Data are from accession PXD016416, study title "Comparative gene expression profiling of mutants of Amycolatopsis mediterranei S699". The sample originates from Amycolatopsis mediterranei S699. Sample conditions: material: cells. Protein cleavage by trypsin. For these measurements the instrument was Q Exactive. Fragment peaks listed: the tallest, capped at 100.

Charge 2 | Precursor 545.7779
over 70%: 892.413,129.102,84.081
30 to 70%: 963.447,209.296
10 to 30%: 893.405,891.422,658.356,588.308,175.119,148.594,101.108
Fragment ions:
84.081,imm(K-NH3)
101.108,a1
175.119,y1
588.308,y5
891.422,y8
Putative peptide: KATSDAINDR (90%)
Modified residues: none; Formula: C43H75N15O18; Precursor error: -0.2 ppm; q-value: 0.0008; From protein: Sulfonate/nitrate/taurine ABC transporter periplasmic protein (RAM_43795, A0A9R0P6V8); Residues: 261-270; Measured neutral mass: 1089.541 Da; Residues whose order the peaks leave open: K1-A2, T3-D5, A6-D9